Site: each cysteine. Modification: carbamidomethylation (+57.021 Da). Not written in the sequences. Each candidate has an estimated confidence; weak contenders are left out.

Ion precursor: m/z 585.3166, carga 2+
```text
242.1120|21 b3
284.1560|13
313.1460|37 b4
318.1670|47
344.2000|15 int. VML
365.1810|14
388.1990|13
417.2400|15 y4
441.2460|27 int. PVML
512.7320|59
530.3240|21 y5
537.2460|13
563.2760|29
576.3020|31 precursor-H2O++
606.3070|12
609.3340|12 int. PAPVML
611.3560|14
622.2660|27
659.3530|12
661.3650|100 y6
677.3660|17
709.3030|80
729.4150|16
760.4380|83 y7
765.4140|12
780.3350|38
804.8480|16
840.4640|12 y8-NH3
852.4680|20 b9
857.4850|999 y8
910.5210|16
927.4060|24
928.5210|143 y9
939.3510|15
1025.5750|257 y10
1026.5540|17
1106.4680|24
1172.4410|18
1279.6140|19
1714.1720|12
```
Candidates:
- SGPAPVMLVGNK	secure
Elemental formula: C51H88N14O15S
Calculated mass: 1168.6274 Da
Precursor mass error: -7.5 ppm
Intensity explained: 76%
Cleavages seen: 8 of 11
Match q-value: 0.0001
Species: Periconia digitata
Precursor neutral mass: 1168.619 Da

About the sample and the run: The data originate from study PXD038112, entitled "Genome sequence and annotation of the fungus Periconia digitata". The biological material was derived from Periconia digitata. Conditions of this sample: strain: Y3 (CNCM I-4278); material: mycelium. Peptides were produced with trypsin as the protease. These spectra were measured on timsTOF Pro.